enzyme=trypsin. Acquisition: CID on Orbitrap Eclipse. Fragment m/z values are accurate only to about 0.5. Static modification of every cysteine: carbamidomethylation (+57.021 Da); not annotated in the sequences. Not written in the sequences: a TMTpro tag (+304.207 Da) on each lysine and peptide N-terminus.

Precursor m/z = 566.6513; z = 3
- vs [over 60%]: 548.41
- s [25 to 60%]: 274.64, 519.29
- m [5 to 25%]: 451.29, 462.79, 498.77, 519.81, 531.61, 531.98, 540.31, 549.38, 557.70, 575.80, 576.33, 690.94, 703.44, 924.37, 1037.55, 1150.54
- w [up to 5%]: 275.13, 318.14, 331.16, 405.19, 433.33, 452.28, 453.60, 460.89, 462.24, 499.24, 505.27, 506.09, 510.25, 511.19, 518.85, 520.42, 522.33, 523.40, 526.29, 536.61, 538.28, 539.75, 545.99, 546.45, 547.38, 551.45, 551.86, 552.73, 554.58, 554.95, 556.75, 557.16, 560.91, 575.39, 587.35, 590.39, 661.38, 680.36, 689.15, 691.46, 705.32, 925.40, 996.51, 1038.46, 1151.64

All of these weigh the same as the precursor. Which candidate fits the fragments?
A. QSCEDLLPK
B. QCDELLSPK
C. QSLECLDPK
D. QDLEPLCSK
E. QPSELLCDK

QSCEDLLPK, labeled A.

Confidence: 99%
Peak assignments: 451.29 (y1 +K) | 548.41 (y2 +P) | 274.64 (y2²⁺) | 661.38 (y3 +L) | 331.16 (y3²⁺) | 680.36 (b3 +QSC) | 924.37 (b5 +ED) | 462.79 (b5²⁺) | 1037.55 (b6 +L) | 519.29 (b6²⁺) | 1150.54 (b7 +L) | 575.80 (b7²⁺) | 452.28 (y1 iso1) | 549.38 (y2 iso1) | 925.40 (b5 iso1) | 1038.46 (b6 iso1) | 1151.64 (b7 iso1)